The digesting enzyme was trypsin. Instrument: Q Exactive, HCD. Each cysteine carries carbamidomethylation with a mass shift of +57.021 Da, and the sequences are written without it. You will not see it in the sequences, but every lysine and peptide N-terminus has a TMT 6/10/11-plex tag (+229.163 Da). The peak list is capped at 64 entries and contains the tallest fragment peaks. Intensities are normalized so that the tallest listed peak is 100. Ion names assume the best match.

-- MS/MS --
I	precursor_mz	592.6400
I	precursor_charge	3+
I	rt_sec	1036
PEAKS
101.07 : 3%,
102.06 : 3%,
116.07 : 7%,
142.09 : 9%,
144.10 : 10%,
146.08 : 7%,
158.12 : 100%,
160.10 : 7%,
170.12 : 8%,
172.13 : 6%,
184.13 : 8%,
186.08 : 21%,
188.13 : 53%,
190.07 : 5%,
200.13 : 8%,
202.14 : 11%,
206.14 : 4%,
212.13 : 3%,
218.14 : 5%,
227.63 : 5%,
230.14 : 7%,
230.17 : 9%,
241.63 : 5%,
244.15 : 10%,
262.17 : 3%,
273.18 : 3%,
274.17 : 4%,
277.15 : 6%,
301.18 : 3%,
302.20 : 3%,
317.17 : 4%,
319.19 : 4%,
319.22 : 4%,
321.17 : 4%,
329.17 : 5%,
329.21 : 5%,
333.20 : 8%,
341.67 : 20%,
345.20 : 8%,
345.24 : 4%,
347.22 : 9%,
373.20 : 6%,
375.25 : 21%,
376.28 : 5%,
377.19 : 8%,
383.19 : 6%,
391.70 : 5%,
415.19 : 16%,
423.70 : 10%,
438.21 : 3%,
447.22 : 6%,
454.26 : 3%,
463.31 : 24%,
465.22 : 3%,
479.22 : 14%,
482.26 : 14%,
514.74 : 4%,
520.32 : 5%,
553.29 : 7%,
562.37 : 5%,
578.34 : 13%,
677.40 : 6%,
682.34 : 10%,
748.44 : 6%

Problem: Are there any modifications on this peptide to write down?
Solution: Yes. Modification list: oxidation on M5.

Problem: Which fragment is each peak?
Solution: 376.28 (y1 +K), 463.31 (y2 +S), 578.34 (y3 +D), 677.40 (y4 +V), 748.44 (y5 +A), 345.20 (b1 +D), 482.26 (b2 +H), 241.63 (b2^2), 553.29 (b3 +A), 277.15 (b3^2), 682.34 (b4 +E), 341.67 (b4^2), 415.19 (b5^2 +M[Oxidation]), 479.22 (b6^2 +Q), 514.74 (b7^2 +A), 454.26 (a2), 101.07 (imm(Q)), 102.06 (imm(E)), 230.17 (whole tag)

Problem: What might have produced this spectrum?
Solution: DHAEM[Oxidation]QAAVDSK
Assignment confidence: 0.99

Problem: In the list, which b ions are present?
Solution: b1, b2, b3, b4, b5, b6 and b7.

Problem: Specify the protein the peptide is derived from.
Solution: Disabled homolog 2-interacting protein (Dab2ip, Q3UHC7), residues 1116 to 1127.

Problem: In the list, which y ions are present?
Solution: y1, y2, y3, y4 and y5.